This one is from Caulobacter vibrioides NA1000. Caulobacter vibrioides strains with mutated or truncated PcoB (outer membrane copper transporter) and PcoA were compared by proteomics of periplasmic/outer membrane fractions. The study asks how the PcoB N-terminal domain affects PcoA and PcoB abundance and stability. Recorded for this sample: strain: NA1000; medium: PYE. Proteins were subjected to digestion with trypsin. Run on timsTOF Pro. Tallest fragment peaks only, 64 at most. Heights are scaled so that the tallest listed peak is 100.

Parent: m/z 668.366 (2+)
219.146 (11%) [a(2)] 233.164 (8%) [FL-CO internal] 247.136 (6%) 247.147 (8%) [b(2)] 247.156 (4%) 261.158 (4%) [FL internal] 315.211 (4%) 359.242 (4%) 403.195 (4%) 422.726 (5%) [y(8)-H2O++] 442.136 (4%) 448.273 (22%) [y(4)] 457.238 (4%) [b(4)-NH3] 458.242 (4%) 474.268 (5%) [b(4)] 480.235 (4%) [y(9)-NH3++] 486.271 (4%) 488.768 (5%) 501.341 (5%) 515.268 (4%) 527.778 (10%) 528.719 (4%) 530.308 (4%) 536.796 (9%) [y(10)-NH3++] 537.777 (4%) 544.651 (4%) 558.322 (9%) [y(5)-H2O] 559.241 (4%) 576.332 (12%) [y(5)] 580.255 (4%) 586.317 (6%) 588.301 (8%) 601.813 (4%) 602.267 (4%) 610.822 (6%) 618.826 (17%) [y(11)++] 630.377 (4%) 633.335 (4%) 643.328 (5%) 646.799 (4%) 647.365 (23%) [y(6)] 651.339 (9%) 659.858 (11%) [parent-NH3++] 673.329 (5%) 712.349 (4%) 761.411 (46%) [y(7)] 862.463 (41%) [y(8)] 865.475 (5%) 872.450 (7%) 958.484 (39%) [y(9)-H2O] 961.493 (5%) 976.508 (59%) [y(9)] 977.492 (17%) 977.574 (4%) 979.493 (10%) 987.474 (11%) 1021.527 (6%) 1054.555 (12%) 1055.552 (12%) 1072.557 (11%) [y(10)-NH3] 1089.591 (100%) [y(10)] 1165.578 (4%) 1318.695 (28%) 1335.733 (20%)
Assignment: VFLNTNAQSTLK
Match confidence: near certain
Close rivals: n/a
Theoretical neutral mass: 1334.7194 Da
From protein: Crossover junction endodeoxyribonuclease RuvC (ruvC, Q9A3G6)
Neutral mass: 1334.717 Da
Stretches of unproven order: S9-K12